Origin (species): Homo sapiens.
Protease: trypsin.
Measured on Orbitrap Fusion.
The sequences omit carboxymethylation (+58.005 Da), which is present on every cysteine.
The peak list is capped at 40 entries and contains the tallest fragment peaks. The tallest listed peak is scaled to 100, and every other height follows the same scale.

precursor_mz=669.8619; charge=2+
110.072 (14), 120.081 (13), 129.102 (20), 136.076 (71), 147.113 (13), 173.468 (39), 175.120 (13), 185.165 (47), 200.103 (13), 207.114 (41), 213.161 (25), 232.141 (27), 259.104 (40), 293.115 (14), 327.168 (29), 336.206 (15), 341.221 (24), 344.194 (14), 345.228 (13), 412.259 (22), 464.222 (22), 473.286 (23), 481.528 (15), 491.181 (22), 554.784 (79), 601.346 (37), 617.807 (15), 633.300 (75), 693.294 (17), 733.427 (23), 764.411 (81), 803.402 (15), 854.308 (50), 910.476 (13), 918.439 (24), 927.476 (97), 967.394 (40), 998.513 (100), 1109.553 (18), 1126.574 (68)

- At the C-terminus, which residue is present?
  That is arginine (R).

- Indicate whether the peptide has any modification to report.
  No reportable modification.

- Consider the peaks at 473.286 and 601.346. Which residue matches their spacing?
  The distance between the peaks is 128.060, which fits the residue mass of glutamine (Q), 128.059.

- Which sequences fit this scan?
  LVQAYYQQIGR, 99%

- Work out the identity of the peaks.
  175.120 [y1], 232.141 [y2], 345.228 [y3], 473.286 [y4], 601.346 [y5], 764.411 [y6], 927.476 [y7], 998.513 [y8], 1126.574 [y9], 213.161 [b2], 341.221 [b3], 412.259 [b4], 1109.553 [y9-NH3], 185.165 [a2], 200.103 [internal-QA], 136.076 [immonium Y]